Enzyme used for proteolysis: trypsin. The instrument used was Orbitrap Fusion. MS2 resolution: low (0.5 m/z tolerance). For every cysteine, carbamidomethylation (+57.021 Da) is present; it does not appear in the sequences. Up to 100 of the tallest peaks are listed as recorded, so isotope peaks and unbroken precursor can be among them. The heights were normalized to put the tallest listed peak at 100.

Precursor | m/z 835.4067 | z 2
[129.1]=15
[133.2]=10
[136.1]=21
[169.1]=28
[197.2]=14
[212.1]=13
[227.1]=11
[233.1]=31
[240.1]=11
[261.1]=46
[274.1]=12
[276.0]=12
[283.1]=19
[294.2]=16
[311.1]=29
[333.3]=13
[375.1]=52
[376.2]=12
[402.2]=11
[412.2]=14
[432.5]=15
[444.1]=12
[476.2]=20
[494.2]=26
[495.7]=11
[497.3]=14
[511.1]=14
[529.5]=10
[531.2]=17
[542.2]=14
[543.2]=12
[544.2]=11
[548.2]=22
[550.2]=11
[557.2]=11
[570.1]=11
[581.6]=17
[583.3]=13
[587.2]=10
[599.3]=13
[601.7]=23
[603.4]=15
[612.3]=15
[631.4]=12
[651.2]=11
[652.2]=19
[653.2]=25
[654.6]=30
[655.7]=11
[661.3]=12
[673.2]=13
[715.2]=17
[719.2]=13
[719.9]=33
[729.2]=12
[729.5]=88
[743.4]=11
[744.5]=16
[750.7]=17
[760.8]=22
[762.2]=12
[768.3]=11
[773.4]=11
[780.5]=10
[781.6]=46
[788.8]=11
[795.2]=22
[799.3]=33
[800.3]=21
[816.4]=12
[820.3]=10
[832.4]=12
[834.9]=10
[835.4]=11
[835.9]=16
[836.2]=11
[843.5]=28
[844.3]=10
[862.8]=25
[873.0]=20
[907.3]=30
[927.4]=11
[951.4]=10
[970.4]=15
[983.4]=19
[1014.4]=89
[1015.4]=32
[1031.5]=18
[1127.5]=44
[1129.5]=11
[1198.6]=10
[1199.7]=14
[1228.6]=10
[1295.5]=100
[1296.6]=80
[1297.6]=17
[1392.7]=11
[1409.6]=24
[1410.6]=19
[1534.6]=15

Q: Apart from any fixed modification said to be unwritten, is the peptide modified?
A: Yes - oxidation on M1.

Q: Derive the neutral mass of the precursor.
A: 1668.799 Da = 2 × (m/z − 1.00728).

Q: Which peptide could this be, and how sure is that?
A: M(ox)INPALSQFGTTMSR (99%)

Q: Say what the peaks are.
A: [(233.1, "a(2)"), (261.1, "b(2)"), (375.1, "b(3)"), (494.2, "y(4)"), (543.2, "b(5)"), (652.2, "y(6)"), (743.4, "b(7)"), (799.3, "y(7)"), (800.3, "y(7) M+1"), (927.4, "y(8)"), (1014.4, "y(9)"), (1015.4, "y(9) M+1"), (1127.5, "y(10)"), (1198.6, "y(11)"), (1295.5, "y(12)"), (1296.6, "y(12) M+1"), (1409.6, "y(13)"), (1410.6, "y(13) M+1")]

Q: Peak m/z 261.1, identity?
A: That's b(2) at m/z 261.1, in other words the first 2 residues (MI), charge 1+.

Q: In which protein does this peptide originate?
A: Aminotransferase (Tery_3688, Q10YC5), residues 1 to 15.

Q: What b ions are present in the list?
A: b2, b3, b5 and b7.